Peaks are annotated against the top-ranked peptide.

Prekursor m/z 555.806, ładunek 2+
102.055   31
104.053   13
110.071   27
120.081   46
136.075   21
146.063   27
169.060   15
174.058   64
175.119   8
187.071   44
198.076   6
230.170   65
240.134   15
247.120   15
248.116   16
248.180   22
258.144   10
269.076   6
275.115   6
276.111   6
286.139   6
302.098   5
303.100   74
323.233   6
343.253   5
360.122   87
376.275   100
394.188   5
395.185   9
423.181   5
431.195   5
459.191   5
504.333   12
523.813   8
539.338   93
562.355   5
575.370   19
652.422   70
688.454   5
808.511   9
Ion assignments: 102.055 [imm(E)], 104.053 [imm(M)], 136.075 [imm(Y)], 146.063 [a1], 169.060 [EG-H2O internal], 174.058 [b1], 187.071 [EG internal], 230.170 [tag ion], 286.139 [EGV internal], 303.100 [b2], 360.122 [b3], 376.275 [y1], 431.195 [a4], 459.191 [b4], 539.338 [y2], 652.422 [y3], 808.511 [y5]
Matches: {"(ac)-MEGVLYK(tmt)": "very high"}
Modified residues: acetylation on the N-terminus and a TMT 6/10/11-plex tag on K7 | Chemical formula: C48[13C]4H84N9[15N]O14S | Order not fixed by the main ion series: none

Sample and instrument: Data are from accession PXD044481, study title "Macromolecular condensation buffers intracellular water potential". The sample was sourced from Mus musculus. Enzyme: trypsin. The measurements used Q Exactive as the mass spectrometer and HCD for fragmentation.